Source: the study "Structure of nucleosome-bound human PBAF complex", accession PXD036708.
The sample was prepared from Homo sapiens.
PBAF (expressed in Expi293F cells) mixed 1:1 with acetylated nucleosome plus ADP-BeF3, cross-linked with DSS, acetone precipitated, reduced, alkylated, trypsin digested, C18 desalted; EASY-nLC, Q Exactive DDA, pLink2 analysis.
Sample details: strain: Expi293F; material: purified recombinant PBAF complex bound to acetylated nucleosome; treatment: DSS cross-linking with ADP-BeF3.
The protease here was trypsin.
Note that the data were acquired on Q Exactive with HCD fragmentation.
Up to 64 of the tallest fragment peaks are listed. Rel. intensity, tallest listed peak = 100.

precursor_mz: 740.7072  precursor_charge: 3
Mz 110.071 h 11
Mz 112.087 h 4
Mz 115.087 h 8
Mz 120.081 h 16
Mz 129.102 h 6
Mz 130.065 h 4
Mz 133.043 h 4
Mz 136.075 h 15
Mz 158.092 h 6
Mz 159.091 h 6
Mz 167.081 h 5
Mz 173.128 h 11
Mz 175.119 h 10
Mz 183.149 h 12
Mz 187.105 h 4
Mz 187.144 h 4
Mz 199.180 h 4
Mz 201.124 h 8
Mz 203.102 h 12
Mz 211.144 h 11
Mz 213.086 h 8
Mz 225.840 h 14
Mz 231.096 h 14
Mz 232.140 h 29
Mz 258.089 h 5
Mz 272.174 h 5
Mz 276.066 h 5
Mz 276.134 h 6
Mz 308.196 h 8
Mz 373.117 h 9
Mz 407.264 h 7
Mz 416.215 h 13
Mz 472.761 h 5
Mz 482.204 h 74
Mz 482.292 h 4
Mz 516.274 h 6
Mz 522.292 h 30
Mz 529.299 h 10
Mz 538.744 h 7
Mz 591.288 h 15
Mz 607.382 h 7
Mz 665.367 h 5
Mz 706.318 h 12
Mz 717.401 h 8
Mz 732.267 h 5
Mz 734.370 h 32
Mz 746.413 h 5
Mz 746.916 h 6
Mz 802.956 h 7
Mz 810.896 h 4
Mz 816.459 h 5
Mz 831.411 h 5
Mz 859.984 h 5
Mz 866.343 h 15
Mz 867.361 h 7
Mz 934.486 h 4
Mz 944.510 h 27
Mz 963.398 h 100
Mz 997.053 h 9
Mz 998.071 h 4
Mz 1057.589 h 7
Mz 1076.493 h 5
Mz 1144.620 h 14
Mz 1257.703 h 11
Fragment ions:
- Imm-R-NH3, 112.087
- Imm-C(cam), 133.043
- y1-NH3+, 158.092
- a2+, 173.128
- y1+, 175.119
- LP-CO internal, 183.149
- b2+, 201.124
- LP internal, 211.144
- DP internal, 213.086
- y4-NH3++, 231.096
- y2+, 232.140
- PC[+57.0215] internal, 258.089
- C[+57.0215]D internal, 276.066
- LPP internal, 308.196
- PC[+57.0215]D internal, 373.117
- PPIV internal, 407.264
- y8++, 482.204
- PPIVD internal, 522.292
- y9++, 538.744
- y5+, 591.288
- b6+, 607.382
- y6+, 706.318
- PC[+57.0215]DLMD internal, 732.267
- y7+, 866.343
- b9+, 934.486
- y8+, 963.398
- y9+, 1076.493
- b11+, 1144.620
- b12+, 1257.703
Hits:
#1 SLPPIVDPDPLIPC[+57.0215]DLMDGR, probability 90%
Mods: carbamidomethylation on C14
Formula: C97H158N24O31S2
Error: +1.4 ppm
Matched intensity: 60%
Cleavages seen: 10 of 19
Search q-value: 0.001
From protein: Histone acetyltransferase p300 (EP300, Q09472)
Species: Homo sapiens
Cleavage: one end was not made by the enzyme